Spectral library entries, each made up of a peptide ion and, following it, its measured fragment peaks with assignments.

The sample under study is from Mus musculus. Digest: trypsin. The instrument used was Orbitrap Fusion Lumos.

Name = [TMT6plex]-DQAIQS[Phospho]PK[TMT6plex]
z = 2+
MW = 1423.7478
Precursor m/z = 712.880
m=1187.660;h=1
m=1172.657;h=4
m=1171.660;h=4
m=1169.649;h=6
m=1168.650;h=3
m=1097.613;h=2
m=982.586;h=2 y7-H3PO4
m=872.466;h=3
m=854.526;h=2 y6-H3PO4
m=854.456;h=21 b6-H3PO4
m=854.361;h=3
m=836.445;h=2
m=826.367;h=2
m=785.434;h=5 b5
m=783.492;h=2 y5-H3PO4
m=703.875;h=1 precursor-H2O^2+
m=672.897;h=36
m=670.408;h=4 y4-H3PO4
m=663.892;h=100 precursor-H3PO4^2+
m=657.376;h=10 b4
m=655.380;h=4
m=654.887;h=5
m=653.382;h=2
m=652.397;h=1
m=649.895;h=2
m=640.889;h=1
m=629.381;h=3 a4
m=560.360;h=1
m=544.292;h=11 b3
m=542.349;h=3 y3-H3PO4
m=516.297;h=3 a3
m=473.328;h=29 y2
m=473.255;h=6 b2
m=445.260;h=2 a2
m=376.275;h=3 y1
m=345.197;h=6 b1
m=230.170;h=9 intact tag
m=178.322;h=2
$$$$
Match confidence: 0.99

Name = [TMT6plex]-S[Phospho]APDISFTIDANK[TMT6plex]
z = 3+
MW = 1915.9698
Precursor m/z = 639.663
m=1110.505;h=27 b8-H2O
m=1030.539;h=4 b8-H3PO4
m=1027.467;h=4 b7
m=1012.528;h=10
m=1009.458;h=11 b7-H2O
m=999.474;h=2 a7
m=929.492;h=4 b7-H3PO4
m=911.481;h=3
m=901.498;h=2
m=890.513;h=14 y6
m=880.400;h=15 b6
m=862.390;h=72 b6-H2O
m=861.387;h=3
m=793.369;h=44 b5
m=789.466;h=25 y5
m=782.424;h=10 b6-H3PO4
m=772.440;h=2 y5-NH3
m=765.374;h=7 a5
m=764.413;h=12
m=695.392;h=9 b5-H3PO4
m=680.285;h=54 b4
m=676.382;h=100 y4
m=675.379;h=3
m=659.356;h=7 y4-NH3
m=658.371;h=4 y4-H2O
m=600.319;h=3
m=598.301;h=4
m=582.308;h=15 b4-H3PO4
m=564.762;h=6
m=561.355;h=54 y3
m=555.756;h=5
m=544.329;h=4 y3-NH3
m=505.233;h=3
m=491.235;h=4
m=490.318;h=45 y2
m=473.292;h=6 y2-NH3
m=468.205;h=10 b2
m=440.704;h=11
m=431.699;h=12
m=422.693;h=2
m=397.168;h=9 b1
m=383.191;h=6
m=382.710;h=3
m=376.275;h=28 y1
m=370.228;h=17 b2-H3PO4
m=336.155;h=5 int SFT
m=330.270;h=3
m=330.166;h=7 int TID
m=318.145;h=19 int SFT-H2O
m=299.191;h=3
m=249.123;h=6 int FT
m=235.107;h=3 int SF
m=231.112;h=9 int FT-H2O
m=230.170;h=28 intact tag
m=229.118;h=5 int DI
m=221.128;h=4 int FT-CO
m=215.139;h=4 int TI
m=207.112;h=9 int SF-CO
m=201.123;h=3 int IS
m=187.144;h=13 int TI-CO
m=183.112;h=5 int IS-H2O
m=176.159;h=3
m=159.076;h=2
m=120.081;h=50 imm(F)
$$$$
Match confidence: 0.99

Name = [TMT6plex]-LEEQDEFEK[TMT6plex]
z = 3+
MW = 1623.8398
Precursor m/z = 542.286
m=984.436;h=3
m=973.466;h=56 b6
m=956.439;h=6 b6-NH3
m=955.456;h=3 b6-H2O
m=945.471;h=14 a6
m=896.455;h=9 y5
m=844.423;h=82 b5
m=827.398;h=8 b5-NH3
m=826.413;h=3 b5-H2O
m=809.388;h=4
m=791.376;h=3
m=781.428;h=11 y4
m=763.417;h=8 y4-H2O
m=729.397;h=25 b4
m=701.403;h=7 a4
m=652.386;h=68 y3
m=618.365;h=20
m=601.339;h=48 b3
m=600.354;h=3
m=583.328;h=3 b3-H2O
m=573.344;h=9 a3
m=525.201;h=3
m=514.354;h=14
m=505.318;h=100 y2
m=502.239;h=3
m=493.339;h=4
m=487.307;h=22 y2-H2O
m=472.296;h=46 b2
m=454.286;h=4 b2-H2O
m=449.130;h=3
m=444.301;h=4 a2
m=431.317;h=4
m=414.291;h=20
m=376.275;h=83 y1
m=375.272;h=4
m=356.109;h=5
m=355.124;h=4
m=343.254;h=31 b1
m=338.098;h=4
m=332.117;h=5
m=326.697;h=5 y3^2+
m=323.234;h=3
m=315.259;h=8 a1
m=315.090;h=4
m=284.143;h=4
m=283.140;h=4
m=277.118;h=5 int EF
m=266.113;h=3
m=249.123;h=9 int EF-CO
m=245.076;h=13 int DE
m=244.157;h=8 y2-H2O^2+
m=244.092;h=5 int QD
m=241.081;h=4
m=240.097;h=4
m=231.112;h=8
m=230.170;h=32 intact tag
m=227.066;h=6 int DE-H2O
m=217.081;h=4 int DE-CO
m=199.071;h=4
m=185.055;h=3
m=178.324;h=7
m=120.081;h=59 imm(F)
m=102.055;h=21 imm(E)
m=101.071;h=5 imm(Q)
$$$$
Match confidence: 0.99

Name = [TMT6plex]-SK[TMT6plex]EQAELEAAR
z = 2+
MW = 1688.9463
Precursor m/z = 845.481
m=1535.835;h=48
m=1534.835;h=28
m=1532.827;h=52
m=1531.828;h=50
m=1517.816;h=7
m=1515.826;h=13
m=1514.810;h=9
m=1460.792;h=26
m=1373.764;h=28 b8
m=1244.731;h=6 b7
m=1189.094;h=8
m=1131.640;h=19 b6
m=1100.434;h=6
m=1016.501;h=12 y9
m=963.349;h=6
m=931.557;h=6 b4
m=904.525;h=6
m=900.501;h=6
m=887.458;h=13 y8
m=836.968;h=52 precursor-NH3^2+
m=836.474;h=28 precursor-H2O^2+
m=833.773;h=11
m=819.091;h=7
m=815.465;h=7
m=812.751;h=8
m=807.410;h=6
m=798.399;h=7
m=796.493;h=6
m=796.418;h=6
m=791.442;h=6
m=768.421;h=10
m=759.396;h=6 y7
m=758.424;h=7 b10^2+
m=735.496;h=5
m=722.907;h=22 b9^2+
m=717.490;h=8
m=687.387;h=39 b8^2+
m=678.396;h=6
m=674.461;h=6 b2
m=673.389;h=10
m=662.404;h=14
m=622.866;h=11 b7^2+
m=591.365;h=7
m=579.380;h=9
m=566.323;h=22 b6^2+
m=559.319;h=16 y5
m=552.326;h=10
m=480.314;h=11
m=425.541;h=6
m=376.275;h=36
m=343.254;h=8
m=317.193;h=19 y3
m=314.146;h=8
m=300.166;h=6 y3-NH3
m=273.212;h=6
m=248.180;h=44
m=247.196;h=10
m=230.170;h=100 intact tag
m=178.325;h=51
m=175.156;h=5
m=175.119;h=36 y1
m=173.149;h=8
m=159.133;h=6
m=110.071;h=16
$$$$
Match confidence: 0.95